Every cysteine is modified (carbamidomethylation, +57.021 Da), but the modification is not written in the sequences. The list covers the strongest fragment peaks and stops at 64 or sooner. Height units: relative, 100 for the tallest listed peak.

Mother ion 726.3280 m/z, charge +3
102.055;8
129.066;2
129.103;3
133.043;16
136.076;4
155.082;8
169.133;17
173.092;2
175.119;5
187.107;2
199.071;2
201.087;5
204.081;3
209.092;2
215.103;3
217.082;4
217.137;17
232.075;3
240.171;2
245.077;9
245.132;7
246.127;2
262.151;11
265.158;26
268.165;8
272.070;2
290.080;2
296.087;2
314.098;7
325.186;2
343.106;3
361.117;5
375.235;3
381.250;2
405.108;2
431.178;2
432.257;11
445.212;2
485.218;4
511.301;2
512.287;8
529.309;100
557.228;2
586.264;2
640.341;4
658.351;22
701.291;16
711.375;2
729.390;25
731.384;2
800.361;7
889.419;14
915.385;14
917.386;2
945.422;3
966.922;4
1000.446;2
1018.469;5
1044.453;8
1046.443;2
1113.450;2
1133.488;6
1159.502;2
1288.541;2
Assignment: LMPGLGCTDVDECAEPGLSR
Confidence: 0.99
Mods: only the fixed ones
Theoretical neutral mass: 2175.9599 Da
Mass error: +1.1 ppm
Bonds covered: 13 of 19
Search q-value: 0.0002
Protein match: Uromodulin (UMOD, A0ABI7Z939)
Residues: 102-121
Organism: Felis catus
Interpreted peaks:
102.055;8 <imm. E>
129.066;2 <unknown>
129.103;3 <unknown>
133.043;16 <imm. C(cam)>
136.076;4 <unknown>
155.082;8 <internal-PG>
169.133;17 <unknown>
173.092;2 <internal-AE-CO>
175.119;5 <y1+>
187.107;2 <internal-DV-CO>
199.071;2 <internal-TD-H2O>
201.087;5 <internal-AE>
204.081;3 <internal-CA-CO>
209.092;2 <unknown>
215.103;3 <internal-DV>
217.082;4 <internal-TD>
217.137;17 <a2+>
232.075;3 <internal-CA>
240.171;2 <unknown>
245.077;9 <internal-DE>
245.132;7 <b2+>
246.127;2 <unknown>
262.151;11 <y2+>
265.158;26 <y5++>
268.165;8 <internal-PGL>
272.070;2 <internal-EC-H2O>
290.080;2 <internal-EC>
296.087;2 <unknown>
314.098;7 <unknown>
325.186;2 <internal-PGLG>
343.106;3 <internal-ECA-H2O>
361.117;5 <internal-ECA>
375.235;3 <y3+>
381.250;2 <unknown>
405.108;2 <internal-DEC>
431.178;2 <internal-TDVD>
432.257;11 <y4+>
445.212;2 <y8++>
485.218;4 <internal-PGLGC>
511.301;2 <y5-H2O+>
512.287;8 <b5+>
529.309;100 <y5+>
557.228;2 <unknown>
586.264;2 <internal-PGLGCT>
640.341;4 <y6-H2O+>
658.351;22 <y6+>
701.291;16 <unknown>
711.375;2 <y7-H2O+>
729.390;25 <y7+>
731.384;2 <unknown>
800.361;7 <unknown>
889.419;14 <y8+>
915.385;14 <unknown>
917.386;2 <unknown>
945.422;3 <b9+>
966.922;4 <y18++>
1000.446;2 <y9-H2O+>
1018.469;5 <y9+>
1044.453;8 <unknown>
1046.443;2 <unknown>
1113.450;2 <unknown>
1133.488;6 <y10+>
1159.502;2 <b11+>
1288.541;2 <unknown>

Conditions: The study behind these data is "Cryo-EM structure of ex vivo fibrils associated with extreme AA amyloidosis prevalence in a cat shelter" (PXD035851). Organism: Felis catus. Sample conditions: strain: domestic short hair; material: kidney; health: AA amyloidosis with renal failure; setting: animal shelter. Proteins were cut into peptides with trypsin. The spectra come from Q Exactive, and fragmentation was by HCD.